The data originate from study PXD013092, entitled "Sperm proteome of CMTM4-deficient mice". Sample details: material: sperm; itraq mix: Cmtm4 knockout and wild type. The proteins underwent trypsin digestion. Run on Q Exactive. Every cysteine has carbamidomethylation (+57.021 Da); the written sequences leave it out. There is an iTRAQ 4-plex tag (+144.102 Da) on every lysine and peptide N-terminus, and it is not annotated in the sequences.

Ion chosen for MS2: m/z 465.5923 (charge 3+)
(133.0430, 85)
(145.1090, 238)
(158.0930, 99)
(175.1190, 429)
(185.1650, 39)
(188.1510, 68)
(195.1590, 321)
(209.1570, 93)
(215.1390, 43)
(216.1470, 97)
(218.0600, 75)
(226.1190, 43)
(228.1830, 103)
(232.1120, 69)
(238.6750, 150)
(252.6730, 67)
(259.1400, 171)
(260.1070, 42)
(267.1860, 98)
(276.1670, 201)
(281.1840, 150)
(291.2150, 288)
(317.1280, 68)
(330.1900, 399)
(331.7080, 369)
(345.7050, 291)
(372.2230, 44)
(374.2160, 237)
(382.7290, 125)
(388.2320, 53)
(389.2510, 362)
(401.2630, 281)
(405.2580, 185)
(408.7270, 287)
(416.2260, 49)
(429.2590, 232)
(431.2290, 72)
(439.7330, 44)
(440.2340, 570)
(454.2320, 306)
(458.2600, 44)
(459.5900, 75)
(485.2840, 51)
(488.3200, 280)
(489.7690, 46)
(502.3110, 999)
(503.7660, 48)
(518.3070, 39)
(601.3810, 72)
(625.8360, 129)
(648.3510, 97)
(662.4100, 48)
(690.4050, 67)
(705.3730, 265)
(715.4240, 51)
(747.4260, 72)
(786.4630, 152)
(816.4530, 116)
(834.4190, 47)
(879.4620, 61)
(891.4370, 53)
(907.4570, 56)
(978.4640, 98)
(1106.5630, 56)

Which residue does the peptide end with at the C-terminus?
R (arginine).

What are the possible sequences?
KSGEGCVITR 99%

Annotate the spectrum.
- imm C(cam), 133.04
- intact tag, 145.11
- y1-NH3, 158.09
- y1, 175.12
- b1++, 209.16
- b2++, 252.67
- y2-NH3, 259.14
- y2, 276.17
- b3++, 281.18
- internal-GCV, 317.13
- b4++, 345.71
- y3-NH3, 372.22
- b5++, 374.22
- y3, 389.25
- b6++, 454.23
- precursor-H2O+++, 459.59
- y4, 488.32
- b7++, 503.77
- y5, 648.35
- a4, 662.41
- b4, 690.41
- y6, 705.37
- b5, 747.43
- y7, 834.42
- a6, 879.46
- y8, 891.44
- b6, 907.46
- y9, 978.46